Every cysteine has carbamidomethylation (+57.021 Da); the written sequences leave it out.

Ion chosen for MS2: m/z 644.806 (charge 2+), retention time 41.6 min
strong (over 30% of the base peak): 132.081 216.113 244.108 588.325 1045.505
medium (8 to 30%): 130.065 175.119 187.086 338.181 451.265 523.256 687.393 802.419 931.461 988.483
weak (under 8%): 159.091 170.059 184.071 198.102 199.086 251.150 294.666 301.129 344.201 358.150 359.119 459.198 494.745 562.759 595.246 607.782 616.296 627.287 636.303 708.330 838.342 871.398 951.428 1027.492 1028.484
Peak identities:
* 175.119 = y1+
* 338.181 = y2+
* 451.265 = y3+
* 588.325 = y4+
* 687.393 = y5+
* 344.201 = y5++
* 802.419 = y6+
* 931.461 = y7+
* 988.483 = y8+
* 494.745 = y8++
* 1045.505 = y9+
* 523.256 = y9++
* 616.296 = y10++
* 244.108 = b2+
* 301.129 = b3+
* 358.150 = b4+
* 838.342 = b8+
* 951.428 = b9+
* 1027.492 = y9-H2O+
* 1028.484 = y9-NH3+
* 607.782 = y10-NH3++
* 216.113 = a2+
* 251.150 = internal HL
* 359.119 = internal GGED
* 159.091 = imm(W)
Best match: GWGGEDVHLYR 99%
Modifications: none
Elemental formula: C58H81N17O17
Intensity explained: 79%
Observed mass: 1287.597 Da

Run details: The sample was sourced from Homo sapiens. The proteins had been digested by trypsin. Peptide fragmentation: HCD.